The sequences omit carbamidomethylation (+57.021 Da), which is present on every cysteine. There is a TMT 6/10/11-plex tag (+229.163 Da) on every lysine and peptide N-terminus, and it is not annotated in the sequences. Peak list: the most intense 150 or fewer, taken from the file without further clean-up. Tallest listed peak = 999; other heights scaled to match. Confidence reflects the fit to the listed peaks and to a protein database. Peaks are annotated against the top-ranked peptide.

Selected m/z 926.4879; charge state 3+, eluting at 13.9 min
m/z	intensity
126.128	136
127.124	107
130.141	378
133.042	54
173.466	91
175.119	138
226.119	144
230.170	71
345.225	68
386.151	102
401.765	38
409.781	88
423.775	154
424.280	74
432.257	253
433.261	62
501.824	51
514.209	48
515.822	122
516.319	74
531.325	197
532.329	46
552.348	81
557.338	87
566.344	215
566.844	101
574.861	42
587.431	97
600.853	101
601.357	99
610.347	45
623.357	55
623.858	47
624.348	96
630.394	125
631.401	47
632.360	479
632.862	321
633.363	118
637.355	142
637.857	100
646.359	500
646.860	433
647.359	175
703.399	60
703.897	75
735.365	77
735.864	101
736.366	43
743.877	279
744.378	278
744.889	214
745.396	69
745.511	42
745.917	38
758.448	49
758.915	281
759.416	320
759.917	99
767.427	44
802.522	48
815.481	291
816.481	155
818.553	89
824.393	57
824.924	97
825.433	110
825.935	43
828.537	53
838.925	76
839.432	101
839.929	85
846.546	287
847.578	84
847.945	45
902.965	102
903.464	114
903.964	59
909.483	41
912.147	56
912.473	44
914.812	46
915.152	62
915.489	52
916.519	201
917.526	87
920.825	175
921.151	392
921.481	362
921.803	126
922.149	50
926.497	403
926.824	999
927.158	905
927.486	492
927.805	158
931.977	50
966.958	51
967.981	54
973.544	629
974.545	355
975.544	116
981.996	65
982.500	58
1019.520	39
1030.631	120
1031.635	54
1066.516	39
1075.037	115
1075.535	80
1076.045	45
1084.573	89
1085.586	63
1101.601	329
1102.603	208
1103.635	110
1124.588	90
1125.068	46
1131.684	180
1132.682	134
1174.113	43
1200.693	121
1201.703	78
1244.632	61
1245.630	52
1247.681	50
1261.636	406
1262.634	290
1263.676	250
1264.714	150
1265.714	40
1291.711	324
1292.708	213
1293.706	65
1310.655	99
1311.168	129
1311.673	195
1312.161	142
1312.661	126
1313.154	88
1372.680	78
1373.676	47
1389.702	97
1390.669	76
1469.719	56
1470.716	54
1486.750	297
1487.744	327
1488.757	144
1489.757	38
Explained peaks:
m/z 175.119: y1+ +R
m/z 345.225: y3+ +AV
m/z 432.257: y4+ +S
m/z 531.325: y5+ +V
m/z 630.394: y6+ +V
m/z 758.448: y7+ +Q
m/z 815.481: y8+ +G
m/z 916.519: y9+ +T
m/z 973.544: y10+ +G
m/z 1101.601: y11+ +Q
m/z 1261.636: y12+ +C
m/z 1389.702: y13+ +Q
m/z 1486.750: y14+ +P
m/z 743.877: y14++
m/z 587.431: b1+ +K
m/z 846.546: b4+ +GTT
m/z 423.775: b4++
m/z 1030.631: b6+ +PS
m/z 515.822: b6++
m/z 1131.684: b7+ +T
m/z 566.344: b7++
m/z 1291.711: b8+ +C
m/z 646.359: b8++
m/z 758.915: b10++ +PQ
m/z 838.925: b11++ +C
m/z 902.965: b12++ +Q
m/z 981.996: b14++ +GT
m/z 1084.573: y11-NH3+
m/z 1372.680: y13-NH3+
m/z 1469.719: y14-NH3+
m/z 735.365: y14-NH3++
m/z 828.537: b4-H2O+
m/z 557.338: b7-H2O++
m/z 637.355: b8-H2O++
m/z 818.553: a4+
m/z 226.119: int PQ
m/z 386.151: int CPQ
m/z 514.209: int PQCQ
m/z 133.042: C(cam) immonium
m/z 230.170: intact tag
m/z 126.128: reporter
m/z 127.124: reporter
m/z 130.141: reporter
m/z 424.280: b4++ isotope
m/z 433.261: y4+ isotope
m/z 516.319: b6++ isotope
m/z 532.329: y5+ isotope
m/z 566.844: b7++ isotope
m/z 631.401: y6+ isotope
m/z 637.857: b8-H2O++ isotope
m/z 646.860: b8++ isotope
m/z 647.359: b8++ 2nd isotope
m/z 735.864: y14-NH3++ isotope
m/z 736.366: y14-NH3++ 2nd isotope
m/z 744.378: y14++ isotope
m/z 759.416: b10++ isotope
m/z 759.917: b10++ 2nd isotope
m/z 816.481: y8+ isotope
m/z 839.432: b11++ isotope
m/z 839.929: b11++ 2nd isotope
m/z 903.464: b12++ isotope
m/z 903.964: b12++ 2nd isotope
m/z 917.526: y9+ isotope
m/z 974.545: y10+ isotope
m/z 975.544: y10+ 2nd isotope
m/z 982.500: b14++ isotope
m/z 1031.635: b6+ isotope
m/z 1085.586: y11-NH3+ isotope
m/z 1102.603: y11+ isotope
m/z 1132.682: b7+ isotope
m/z 1262.634: y12+ isotope
m/z 1292.708: b8+ isotope
m/z 1293.706: b8+ 2nd isotope
m/z 1373.676: y13-NH3+ isotope
m/z 1470.716: y14-NH3+ isotope
m/z 1487.744: y14+ isotope
m/z 1488.757: y14+ 2nd isotope
m/z 1489.757: y14+ 3rd isotope
First choice: KGTTPSTCPQCQGTGQVVSAVR
Match confidence: 99%
Formula: C109[13C]8H199N33[15N]2O38S2 | Cleavages seen: 17 of 21 | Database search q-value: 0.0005 | From protein: Chloroplast DnaJ-like protein 1 (CDJ1, Q66YD3) | Location: 210-231 | Protein's organism: Chlamydomonas reinhardtii | Precursor neutral mass: 2776.442 Da | Stretches of unproven order: G2-T4, P5-S6, A20-V21

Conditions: The biological source of the sample is Chlamydomonas reinhardtii. The sample: material: extracellular vesicles from culture medium. Digestion enzyme: trypsin. Instrument: Orbitrap Fusion; fragmentation: HCD.